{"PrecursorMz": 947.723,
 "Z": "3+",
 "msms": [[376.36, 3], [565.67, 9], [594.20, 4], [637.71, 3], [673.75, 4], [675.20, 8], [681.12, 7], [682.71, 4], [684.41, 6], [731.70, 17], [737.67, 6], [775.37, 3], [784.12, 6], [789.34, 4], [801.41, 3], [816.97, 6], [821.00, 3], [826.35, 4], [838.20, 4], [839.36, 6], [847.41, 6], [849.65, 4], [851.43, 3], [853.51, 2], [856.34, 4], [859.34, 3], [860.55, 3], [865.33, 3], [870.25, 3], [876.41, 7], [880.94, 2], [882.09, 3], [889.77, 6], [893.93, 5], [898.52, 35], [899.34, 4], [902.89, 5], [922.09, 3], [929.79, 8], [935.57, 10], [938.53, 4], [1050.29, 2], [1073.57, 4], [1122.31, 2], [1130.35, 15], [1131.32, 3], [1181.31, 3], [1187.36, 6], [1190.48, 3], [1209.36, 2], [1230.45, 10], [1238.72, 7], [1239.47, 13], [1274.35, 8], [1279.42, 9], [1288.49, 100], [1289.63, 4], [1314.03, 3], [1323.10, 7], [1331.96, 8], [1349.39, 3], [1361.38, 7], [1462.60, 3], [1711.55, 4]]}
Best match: (tmt)-TLS(ph)QSS(ph)ESGTLSSGPPGHTM(ox)EVSC(cam) 25%; (tmt)-TLSQS(ph)S(ph)ESGTLSSGPPGHTM(ox)EVSC(cam) 20%; (tmt)-T(ph)LSQSS(ph)ESGTLSSGPPGHTM(ox)EVSC(cam) 10%; (tmt)-TLS(ph)QSSES(ph)GTLSSGPPGHTM(ox)EVSC(cam) 10%
Annotated peaks (best match):
mz,ion
1130.35,y10
565.67,y10^2
1187.36,y11
1274.35,y12
637.71,y12^2
1361.38,y13
681.12,y13^2
737.67,y14^2
816.97,y16^2
860.55,y17^2
826.35,b5
1122.31,b7
1209.36,b8
1711.55,b14
1050.29,b18^2
1288.49,b22^2
1331.96,b23^2
1349.39,b10-H2O
675.20,b10-H2O^2
731.70,b11-H2O^2
1279.42,b22-H2O^2
1230.45,b21-NH3^2 or b21-H2O^2
1239.47,b22-H3PO4^2 or b21^2
1131.32,y10+i

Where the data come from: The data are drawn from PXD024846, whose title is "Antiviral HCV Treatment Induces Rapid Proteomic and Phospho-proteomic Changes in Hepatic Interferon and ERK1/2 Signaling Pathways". Organism: Homo sapiens. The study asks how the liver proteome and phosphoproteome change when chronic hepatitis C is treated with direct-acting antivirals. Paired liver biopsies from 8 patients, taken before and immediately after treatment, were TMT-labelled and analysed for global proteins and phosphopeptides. Recorded for this sample: material: liver biopsy; clinical group: chronic hepatitis C virus infection; treatment: before and after direct-acting antiviral therapy mixed in TMT plex. Mass spectrometer: Orbitrap Fusion. MS2 resolution: low (0.5 m/z tolerance).